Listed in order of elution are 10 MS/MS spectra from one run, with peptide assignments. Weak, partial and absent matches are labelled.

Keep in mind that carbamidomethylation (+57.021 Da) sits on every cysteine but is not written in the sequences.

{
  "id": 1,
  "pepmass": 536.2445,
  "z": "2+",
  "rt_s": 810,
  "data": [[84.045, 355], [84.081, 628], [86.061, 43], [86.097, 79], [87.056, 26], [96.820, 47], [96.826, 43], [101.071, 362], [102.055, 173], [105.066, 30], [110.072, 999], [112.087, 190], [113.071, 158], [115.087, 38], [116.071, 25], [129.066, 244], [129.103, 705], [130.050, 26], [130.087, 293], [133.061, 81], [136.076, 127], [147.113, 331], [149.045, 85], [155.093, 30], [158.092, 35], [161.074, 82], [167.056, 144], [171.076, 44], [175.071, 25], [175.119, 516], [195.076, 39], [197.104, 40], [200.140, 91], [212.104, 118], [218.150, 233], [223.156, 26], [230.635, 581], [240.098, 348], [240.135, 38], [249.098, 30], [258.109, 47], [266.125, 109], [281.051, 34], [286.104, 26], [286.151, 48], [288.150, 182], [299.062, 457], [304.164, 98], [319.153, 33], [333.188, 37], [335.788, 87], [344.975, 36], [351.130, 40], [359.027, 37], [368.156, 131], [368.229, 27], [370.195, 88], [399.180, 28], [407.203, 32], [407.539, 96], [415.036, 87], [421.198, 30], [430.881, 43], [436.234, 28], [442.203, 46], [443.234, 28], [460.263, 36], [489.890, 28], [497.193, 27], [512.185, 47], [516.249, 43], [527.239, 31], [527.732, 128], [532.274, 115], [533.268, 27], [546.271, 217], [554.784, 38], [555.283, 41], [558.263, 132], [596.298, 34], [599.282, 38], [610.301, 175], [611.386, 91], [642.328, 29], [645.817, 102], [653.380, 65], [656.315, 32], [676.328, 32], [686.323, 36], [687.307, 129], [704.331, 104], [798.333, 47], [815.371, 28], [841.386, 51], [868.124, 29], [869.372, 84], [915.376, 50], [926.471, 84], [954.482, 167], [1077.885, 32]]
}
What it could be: {"[-17.0265]-QQQEDRER": "high, 99%"}
Modifications: cyclisation to pyroglutamate on the N-terminus | Formula: C41H66N16O18 | Share of listed intensity explained: 28% | Species: Homo sapiens
What each peak is: {"y1+": 175.119, "imm Q": 101.071, "a1+": 84.045, "b2+": 240.098, "imm R-NH3": 112.087, "y4++": 288.150, "imm E": 102.055, "y4-NH3+": 558.263, "b3+": 368.156, "y5-NH3+": 687.307, "p-NH3++": 527.732, "a2+": 212.104, "y5+": 704.331, "y2+": 304.164, "y2-H2O+": 286.151, "b3-NH3+": 351.130, "y5-H2O+": 686.323, "y3+": 460.263, "y1-NH3+": 158.092, "p-H2O++": 527.239, "y3-NH3+": 443.234, "y6-NH3+": 815.371, "b4+": 497.193}

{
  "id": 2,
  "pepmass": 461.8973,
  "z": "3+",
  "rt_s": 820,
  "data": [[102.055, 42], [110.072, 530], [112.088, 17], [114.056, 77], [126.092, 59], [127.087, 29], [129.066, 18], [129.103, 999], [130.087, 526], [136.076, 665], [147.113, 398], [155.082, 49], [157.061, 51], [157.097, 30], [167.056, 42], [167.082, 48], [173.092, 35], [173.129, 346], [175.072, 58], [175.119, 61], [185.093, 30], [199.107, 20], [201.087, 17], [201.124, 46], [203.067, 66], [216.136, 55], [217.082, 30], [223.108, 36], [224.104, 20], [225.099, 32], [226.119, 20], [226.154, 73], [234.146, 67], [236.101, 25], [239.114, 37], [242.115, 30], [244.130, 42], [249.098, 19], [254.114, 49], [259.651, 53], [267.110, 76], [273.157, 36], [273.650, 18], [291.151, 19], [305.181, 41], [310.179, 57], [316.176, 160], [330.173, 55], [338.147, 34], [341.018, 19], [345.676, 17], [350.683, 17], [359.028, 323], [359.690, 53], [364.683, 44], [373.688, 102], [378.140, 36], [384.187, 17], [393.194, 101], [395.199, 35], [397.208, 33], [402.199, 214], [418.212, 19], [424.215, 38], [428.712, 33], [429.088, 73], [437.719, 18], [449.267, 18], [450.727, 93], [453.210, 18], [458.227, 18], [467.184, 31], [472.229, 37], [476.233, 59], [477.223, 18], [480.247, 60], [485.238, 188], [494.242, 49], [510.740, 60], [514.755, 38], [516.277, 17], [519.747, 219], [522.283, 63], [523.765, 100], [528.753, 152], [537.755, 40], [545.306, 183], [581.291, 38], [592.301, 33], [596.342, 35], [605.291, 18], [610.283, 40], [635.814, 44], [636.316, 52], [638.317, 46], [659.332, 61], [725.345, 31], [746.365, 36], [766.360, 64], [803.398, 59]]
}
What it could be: {"LNNSVFQWYGR": "very low, 35%"}
What each peak is: {"imm Y": 136.076, "y1+": 175.119, "b7+": 803.398, "y10++ 13C": 636.316, "y10++": 635.814, "y4+": 581.291, "y3+": 395.199, "y6++": 428.712, "y4++": 291.151, "imm R-NH3": 112.088}

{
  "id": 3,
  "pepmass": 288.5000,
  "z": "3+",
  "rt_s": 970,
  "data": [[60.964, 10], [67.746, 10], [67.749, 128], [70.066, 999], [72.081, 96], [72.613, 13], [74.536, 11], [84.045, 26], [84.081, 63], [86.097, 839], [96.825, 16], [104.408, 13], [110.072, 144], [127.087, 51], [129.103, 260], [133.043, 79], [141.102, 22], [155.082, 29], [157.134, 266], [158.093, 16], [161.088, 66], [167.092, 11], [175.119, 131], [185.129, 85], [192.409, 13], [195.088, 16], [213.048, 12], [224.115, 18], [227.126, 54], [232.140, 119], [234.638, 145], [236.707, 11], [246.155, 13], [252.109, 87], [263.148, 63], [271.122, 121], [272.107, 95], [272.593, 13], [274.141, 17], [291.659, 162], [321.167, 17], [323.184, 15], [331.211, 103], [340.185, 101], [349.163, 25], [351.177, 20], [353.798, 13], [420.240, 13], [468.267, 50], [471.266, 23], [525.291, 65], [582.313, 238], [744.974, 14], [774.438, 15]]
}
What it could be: {"LAPGGHVGR": "high, 99%"}
Modifications: none | Formula: C37H62N14O10 | Share of listed intensity explained: 77% | Species: Homo sapiens
What each peak is: {"imm P": 70.066, "imm L/I": 86.097, "a2+": 157.134, "y6+": 582.313, "y6++": 291.659, "y4++": 234.638, "imm H": 110.072, "y1+": 175.119, "y2+": 232.140, "y3+": 331.211, "y7++": 340.185, "imm V": 72.081, "int GGH": 252.109, "b2+": 185.129, "y5+": 525.291, "y5++": 263.148, "y7+++": 227.126, "int PG-CO": 127.087, "y4+": 468.267, "int PG": 155.082, "int PGGH": 349.163, "int GGHV": 351.177, "y1-NH3+": 158.093, "int GH": 195.088, "int GH-CO": 167.092}

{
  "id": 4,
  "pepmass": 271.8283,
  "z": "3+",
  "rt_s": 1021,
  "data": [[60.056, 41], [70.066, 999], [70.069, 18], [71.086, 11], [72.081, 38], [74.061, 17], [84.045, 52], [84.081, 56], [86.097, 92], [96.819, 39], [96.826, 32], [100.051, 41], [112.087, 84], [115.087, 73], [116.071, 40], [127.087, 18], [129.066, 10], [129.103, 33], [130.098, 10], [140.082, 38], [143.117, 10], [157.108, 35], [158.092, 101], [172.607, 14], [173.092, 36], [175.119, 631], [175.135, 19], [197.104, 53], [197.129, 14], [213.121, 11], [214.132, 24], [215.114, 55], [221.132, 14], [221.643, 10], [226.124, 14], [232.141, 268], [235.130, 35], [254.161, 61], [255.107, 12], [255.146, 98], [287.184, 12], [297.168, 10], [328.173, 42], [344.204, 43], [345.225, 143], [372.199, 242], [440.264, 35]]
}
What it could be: {"GRTGPLGR": "high, 99%"}
Modifications: none | Formula: C33H60N14O10 | Share of listed intensity explained: 76% | Species: Homo sapiens
What each peak is: {"imm P": 70.066, "y1+": 175.119, "y2+": 232.141, "b4+": 372.199, "y3+": 345.225, "b3++": 158.092, "imm L/I": 86.097, "imm R-NH3": 112.087, "y2-NH3+": 215.114, "b2-NH3+": 197.104, "a4+": 344.204, "b5++": 235.130, "y1-H2O+": 157.108, "b2+": 214.132, "imm T": 74.061, "b5-H2O++": 226.124, "a3+": 287.184, "b3-H2O+": 297.168, "y4++": 221.643}

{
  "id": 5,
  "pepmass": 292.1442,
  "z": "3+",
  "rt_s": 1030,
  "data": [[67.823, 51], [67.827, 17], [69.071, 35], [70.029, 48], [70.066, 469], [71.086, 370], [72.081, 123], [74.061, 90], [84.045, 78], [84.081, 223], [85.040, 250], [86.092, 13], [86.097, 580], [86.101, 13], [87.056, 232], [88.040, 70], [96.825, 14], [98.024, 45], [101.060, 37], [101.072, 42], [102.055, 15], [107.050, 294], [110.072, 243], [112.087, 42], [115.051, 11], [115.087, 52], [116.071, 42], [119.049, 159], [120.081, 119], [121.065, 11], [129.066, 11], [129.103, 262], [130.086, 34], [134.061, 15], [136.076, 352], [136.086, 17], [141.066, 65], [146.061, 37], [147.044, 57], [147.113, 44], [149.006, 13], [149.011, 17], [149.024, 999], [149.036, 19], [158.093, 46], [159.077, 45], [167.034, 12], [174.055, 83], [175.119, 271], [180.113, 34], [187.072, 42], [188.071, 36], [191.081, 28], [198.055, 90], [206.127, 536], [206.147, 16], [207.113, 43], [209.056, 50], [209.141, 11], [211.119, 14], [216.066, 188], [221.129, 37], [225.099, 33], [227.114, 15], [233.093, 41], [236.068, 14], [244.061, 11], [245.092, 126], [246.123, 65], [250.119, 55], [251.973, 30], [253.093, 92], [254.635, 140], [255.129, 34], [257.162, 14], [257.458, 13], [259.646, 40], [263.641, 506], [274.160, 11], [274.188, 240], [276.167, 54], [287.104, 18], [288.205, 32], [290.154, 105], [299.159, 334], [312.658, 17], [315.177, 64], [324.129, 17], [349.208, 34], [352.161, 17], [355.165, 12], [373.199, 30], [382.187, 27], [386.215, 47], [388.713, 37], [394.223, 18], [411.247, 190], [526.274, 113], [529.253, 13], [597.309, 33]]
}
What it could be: {"NYADHVR": "high, 98%"}
Modifications: none | Formula: C37H55N13O12 | Share of listed intensity explained: 37% | Species: Homo sapiens
What each peak is: {"y3++": 206.127, "y4++": 263.641, "imm Y": 136.076, "y5++": 299.159, "y1+": 175.119, "imm H": 110.072, "y2+": 274.188, "a1+": 87.056, "y3+": 411.247, "y4-H2O++": 254.635, "imm V": 72.081, "y4+": 526.274, "y5-H2O++": 290.154, "imm D": 88.040, "a2+": 250.119, "y1-NH3+": 158.093, "imm R-NH3": 112.087, "y4-NH3++": 255.129, "y5+": 597.309, "y3-NH3+": 394.223, "int DHV": 352.161, "int ADH": 324.129, "y2-NH3+": 257.162}

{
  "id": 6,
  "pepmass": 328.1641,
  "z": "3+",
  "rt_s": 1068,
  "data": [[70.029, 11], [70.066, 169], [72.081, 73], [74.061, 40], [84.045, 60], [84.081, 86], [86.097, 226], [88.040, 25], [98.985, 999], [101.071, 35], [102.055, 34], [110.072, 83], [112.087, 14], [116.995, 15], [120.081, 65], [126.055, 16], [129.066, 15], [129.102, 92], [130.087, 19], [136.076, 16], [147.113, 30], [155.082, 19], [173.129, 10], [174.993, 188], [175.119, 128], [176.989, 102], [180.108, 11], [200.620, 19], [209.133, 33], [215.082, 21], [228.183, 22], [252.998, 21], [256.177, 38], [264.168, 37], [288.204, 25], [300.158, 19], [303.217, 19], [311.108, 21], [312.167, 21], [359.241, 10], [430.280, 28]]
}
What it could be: {"M[+15.9949]GFVDNKR": "fairly high, 90%"}
Modifications: oxidation on M1 | Formula: C41H67N13O13S | Share of listed intensity explained: 16% | Species: Homo sapiens
What each peak is: {"y1+": 175.119, "imm K-NH3": 84.081, "imm V": 72.081, "imm F": 120.081, "y3++": 209.133, "imm D": 88.040, "y2+": 303.217, "y3-NH3++": 200.620, "imm R-NH3": 112.087}

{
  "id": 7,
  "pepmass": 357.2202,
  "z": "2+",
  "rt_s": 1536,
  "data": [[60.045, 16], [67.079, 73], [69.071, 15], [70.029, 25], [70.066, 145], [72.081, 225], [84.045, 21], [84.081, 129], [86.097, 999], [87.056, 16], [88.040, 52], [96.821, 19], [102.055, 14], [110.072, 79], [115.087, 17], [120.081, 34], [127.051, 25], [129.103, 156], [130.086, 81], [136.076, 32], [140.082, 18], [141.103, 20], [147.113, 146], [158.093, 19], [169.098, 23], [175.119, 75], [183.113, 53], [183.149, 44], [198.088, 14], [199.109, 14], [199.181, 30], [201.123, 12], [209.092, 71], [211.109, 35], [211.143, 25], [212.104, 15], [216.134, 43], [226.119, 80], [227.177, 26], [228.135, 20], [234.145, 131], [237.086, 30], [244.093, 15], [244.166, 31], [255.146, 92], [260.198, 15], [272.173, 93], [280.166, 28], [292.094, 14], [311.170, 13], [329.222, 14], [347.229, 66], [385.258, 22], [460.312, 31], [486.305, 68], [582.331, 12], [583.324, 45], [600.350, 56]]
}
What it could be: {"TVGALPR": "fairly high, 90%"}
Modifications: none | Formula: C31H56N10O9 | Share of listed intensity explained: 49% | Species: Homo sapiens
What each peak is: {"imm L/I": 86.097, "imm V": 72.081, "imm P": 70.066, "y2+": 272.173, "y2-NH3+": 255.146, "y1+": 175.119, "b2-H2O+": 183.113, "int LP-CO": 183.149, "int LP": 211.143, "y3+": 385.258, "int VGA": 228.135, "y1-NH3+": 158.093, "b4-H2O+": 311.170, "b2+": 201.123}

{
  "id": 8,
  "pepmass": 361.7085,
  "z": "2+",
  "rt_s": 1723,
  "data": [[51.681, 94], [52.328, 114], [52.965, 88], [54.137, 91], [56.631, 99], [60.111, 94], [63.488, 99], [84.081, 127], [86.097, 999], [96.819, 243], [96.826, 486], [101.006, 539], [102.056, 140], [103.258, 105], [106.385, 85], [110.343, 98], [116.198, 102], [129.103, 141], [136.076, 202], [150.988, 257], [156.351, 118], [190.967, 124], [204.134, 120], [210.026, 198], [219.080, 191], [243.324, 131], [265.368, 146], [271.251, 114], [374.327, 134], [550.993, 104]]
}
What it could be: no confident match

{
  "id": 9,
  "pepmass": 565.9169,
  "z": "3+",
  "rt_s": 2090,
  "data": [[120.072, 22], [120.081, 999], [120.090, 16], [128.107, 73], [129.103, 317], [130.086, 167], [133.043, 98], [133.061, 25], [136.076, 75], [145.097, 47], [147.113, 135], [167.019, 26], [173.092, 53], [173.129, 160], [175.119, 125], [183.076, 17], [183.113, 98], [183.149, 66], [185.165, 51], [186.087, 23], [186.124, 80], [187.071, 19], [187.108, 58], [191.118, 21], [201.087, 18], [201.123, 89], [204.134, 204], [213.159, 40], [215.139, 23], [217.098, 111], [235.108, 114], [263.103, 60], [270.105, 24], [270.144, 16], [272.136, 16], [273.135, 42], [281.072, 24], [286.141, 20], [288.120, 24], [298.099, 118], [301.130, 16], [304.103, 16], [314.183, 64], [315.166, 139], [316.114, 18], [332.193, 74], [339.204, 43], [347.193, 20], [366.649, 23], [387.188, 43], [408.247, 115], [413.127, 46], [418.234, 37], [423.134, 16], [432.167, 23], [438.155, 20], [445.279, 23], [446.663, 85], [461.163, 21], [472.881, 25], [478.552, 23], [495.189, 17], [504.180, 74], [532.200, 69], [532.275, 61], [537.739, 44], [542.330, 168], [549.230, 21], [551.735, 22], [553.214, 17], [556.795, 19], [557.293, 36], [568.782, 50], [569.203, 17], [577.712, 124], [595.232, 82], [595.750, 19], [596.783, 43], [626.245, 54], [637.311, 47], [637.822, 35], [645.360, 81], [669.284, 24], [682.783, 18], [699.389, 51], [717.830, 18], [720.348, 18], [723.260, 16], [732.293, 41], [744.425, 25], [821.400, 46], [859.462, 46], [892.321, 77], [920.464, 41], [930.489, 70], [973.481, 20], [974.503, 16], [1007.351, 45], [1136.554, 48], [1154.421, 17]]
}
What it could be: {"FDCHYCRDPLQGK": "high, 99%"}
Modifications: only the fixed ones | Formula: C72H106N22O22S2 | Share of listed intensity explained: 58% | Species: Homo sapiens
What each peak is: {"imm F": 120.081, "y1-H2O+": 129.103, "y2+": 204.134, "y5+": 542.330, "y1-NH3+": 130.086, "y3-NH3+": 315.166, "y1+": 147.113, "b8++": 577.712, "int CH": 298.099, "a2+": 235.108, "imm C(cam)": 133.043, "int YCRD": 595.232, "y2-H2O+": 186.124, "imm Y": 136.076, "y3+": 332.193, "y3-H2O+": 314.183, "b2+": 263.103, "y2-NH3+": 187.108, "b9++": 626.245, "y9++": 568.782, "y9+": 1136.554, "y10++": 637.311, "int DCH": 413.127, "int PLQ": 339.204, "int HY-CO": 273.135, "int CH-CO": 270.105, "int CRD": 432.167, "y11+++": 478.552, "int QG": 186.087, "y4+": 445.279, "int CHY": 461.163, "y8+": 973.481, "b10++": 682.783, "b8-NH3++": 569.203, "b8+": 1154.421, "b3+": 423.134, "int RD": 272.136, "b5+": 723.260, "int HY": 301.130}
Probable second peptide in the scan: VTADVINAAEK [z=2] - b2+ 201.123, y3+ 347.193, b4+ 387.188, y4+ 418.234, y5+ 532.275, y6+ 645.360, y7+ 744.425, y9+ 930.489

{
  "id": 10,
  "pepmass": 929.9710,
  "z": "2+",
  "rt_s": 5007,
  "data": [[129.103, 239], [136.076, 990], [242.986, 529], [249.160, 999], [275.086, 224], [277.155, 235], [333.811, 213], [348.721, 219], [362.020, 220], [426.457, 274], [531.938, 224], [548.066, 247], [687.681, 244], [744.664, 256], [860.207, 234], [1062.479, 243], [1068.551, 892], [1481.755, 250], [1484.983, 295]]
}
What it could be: {"YITGDQLGALYQDFVR": "low, 60%"}
What each peak is: {"a2+": 249.160, "imm Y": 136.076, "y9+": 1068.551, "y13+": 1481.755, "b2+": 277.155}

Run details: Source species: Homo sapiens. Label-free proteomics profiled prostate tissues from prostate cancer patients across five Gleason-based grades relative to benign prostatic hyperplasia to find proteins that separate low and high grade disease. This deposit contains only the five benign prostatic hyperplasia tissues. Sample details: material: prostate tissue; clinical group: benign prostatic hyperplasia. Digest: trypsin. Precursors were fragmented using HCD; instrument: Q Exactive.